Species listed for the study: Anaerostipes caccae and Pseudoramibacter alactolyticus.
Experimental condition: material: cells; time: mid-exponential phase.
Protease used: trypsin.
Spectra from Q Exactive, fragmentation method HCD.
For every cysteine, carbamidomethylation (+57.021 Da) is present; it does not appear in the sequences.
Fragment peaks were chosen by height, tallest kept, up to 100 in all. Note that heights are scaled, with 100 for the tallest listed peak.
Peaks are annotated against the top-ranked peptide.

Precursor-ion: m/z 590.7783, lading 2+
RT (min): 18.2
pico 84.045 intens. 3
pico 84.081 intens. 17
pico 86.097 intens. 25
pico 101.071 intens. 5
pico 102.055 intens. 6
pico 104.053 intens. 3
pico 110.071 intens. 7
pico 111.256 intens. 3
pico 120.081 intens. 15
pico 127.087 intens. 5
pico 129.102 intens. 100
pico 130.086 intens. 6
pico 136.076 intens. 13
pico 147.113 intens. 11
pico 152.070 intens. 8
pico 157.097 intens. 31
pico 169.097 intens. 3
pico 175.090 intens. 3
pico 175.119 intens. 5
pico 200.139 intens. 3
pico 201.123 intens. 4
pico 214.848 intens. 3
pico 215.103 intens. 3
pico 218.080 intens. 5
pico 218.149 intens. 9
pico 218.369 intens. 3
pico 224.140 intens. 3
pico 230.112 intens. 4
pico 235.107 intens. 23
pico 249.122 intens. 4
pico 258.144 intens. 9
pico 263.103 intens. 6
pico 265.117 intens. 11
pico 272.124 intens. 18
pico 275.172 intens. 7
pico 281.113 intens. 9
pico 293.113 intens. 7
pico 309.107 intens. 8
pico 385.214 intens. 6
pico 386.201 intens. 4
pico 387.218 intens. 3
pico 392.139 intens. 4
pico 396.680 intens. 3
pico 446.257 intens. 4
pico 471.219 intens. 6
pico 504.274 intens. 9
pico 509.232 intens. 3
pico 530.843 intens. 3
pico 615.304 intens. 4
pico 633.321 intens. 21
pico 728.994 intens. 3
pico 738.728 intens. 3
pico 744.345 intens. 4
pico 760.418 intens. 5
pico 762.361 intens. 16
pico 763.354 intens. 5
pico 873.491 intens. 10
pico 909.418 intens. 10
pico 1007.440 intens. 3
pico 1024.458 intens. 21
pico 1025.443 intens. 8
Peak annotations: 147.11 is y1 +K | 275.17 is y2 +Q | 504.27 is y4 +TQ | 633.32 is y5 +E | 762.36 is y6 +E | 909.42 is y7 +F | 1024.46 is y8 +D | 157.10 is b2 +GV | 272.12 is b3 +D | 130.09 is y1-NH3 | 258.14 is y2-NH3 | 386.20 is y3-NH3 | 615.30 is y5-H2O | 744.35 is y6-H2O | 1007.44 is y8-NH3 | 129.10 is a2 | 215.10 is int VD | 230.11 is int TQ | 235.11 is int DF-CO | 263.10 is int DF | 84.05 is imm E-H2O | 84.08 is imm K-NH3 | 101.07 is imm Q | 102.06 is imm E | 120.08 is imm F
Best match: GVDFEETQQK
Estimated confidence: 0.99
Also possible: none close
Theoretical neutral mass: 1179.5408 Da
Error: +1.1 ppm
Explained intensity: 63%
Cleavages seen: 7 of 9
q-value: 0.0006
Organism: Pseudoramibacter alactolyticus
Measured neutral mass: 1179.542 Da